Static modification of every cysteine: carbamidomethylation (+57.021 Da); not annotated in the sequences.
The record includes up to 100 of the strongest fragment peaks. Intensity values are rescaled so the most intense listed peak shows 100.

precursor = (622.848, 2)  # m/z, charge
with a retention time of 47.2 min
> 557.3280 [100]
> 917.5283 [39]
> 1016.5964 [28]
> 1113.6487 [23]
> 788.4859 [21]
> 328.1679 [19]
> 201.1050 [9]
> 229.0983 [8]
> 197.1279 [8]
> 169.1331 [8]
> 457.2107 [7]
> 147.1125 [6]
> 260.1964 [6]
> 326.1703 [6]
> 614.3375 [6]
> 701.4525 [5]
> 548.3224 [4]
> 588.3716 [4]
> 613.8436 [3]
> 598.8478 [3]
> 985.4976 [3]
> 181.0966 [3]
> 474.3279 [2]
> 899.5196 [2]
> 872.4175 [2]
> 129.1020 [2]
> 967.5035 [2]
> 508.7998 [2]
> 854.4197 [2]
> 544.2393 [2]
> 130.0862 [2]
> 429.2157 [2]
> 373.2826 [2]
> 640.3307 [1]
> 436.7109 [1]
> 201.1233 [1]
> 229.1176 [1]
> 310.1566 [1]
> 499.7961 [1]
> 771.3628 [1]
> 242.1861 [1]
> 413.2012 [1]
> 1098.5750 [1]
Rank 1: MPVESLNTLLK
ID confidence: 0.99
Alternatives: none close
Chemical formula: C55H97N13O17S | Theoretical neutral mass: 1243.6846 Da | Backbone bonds with an ion: 10 of 10 | Precursor neutral mass: 1243.681 Da
Annotation:
129.1020  y1-H2O
130.0862  y1-NH3
147.1125  y1
169.1331  internal PV-CO
197.1279  internal PV
201.1050  a2
201.1233  internal SL
229.0983  b2
229.1176  internal VE
242.1861  y2-H2O
260.1964  y2
310.1566  b3-H2O
326.1703  internal PVE
328.1679  b3
373.2826  y3
413.2012  internal PVES
429.2157  a4
457.2107  b4
474.3279  y4
499.7961  y9-H2O²⁺
508.7998  y9²⁺
544.2393  b5
548.3224  y10-H2O²⁺
557.3280  y10²⁺
588.3716  y5
613.8436  p-H2O²⁺
614.3375  p-NH3²⁺
640.3307  internal PVESLN
701.4525  y6
771.3628  b7
788.4859  y7
872.4175  b8
899.5196  y8-H2O
917.5283  y8
985.4976  b9
1016.5964  y9
1098.5750  b10
1113.6487  y10

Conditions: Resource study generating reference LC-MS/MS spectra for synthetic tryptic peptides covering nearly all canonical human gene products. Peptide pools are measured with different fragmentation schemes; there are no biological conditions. Dissociation method: HCD. No biological sample was used; the peptides were synthesised.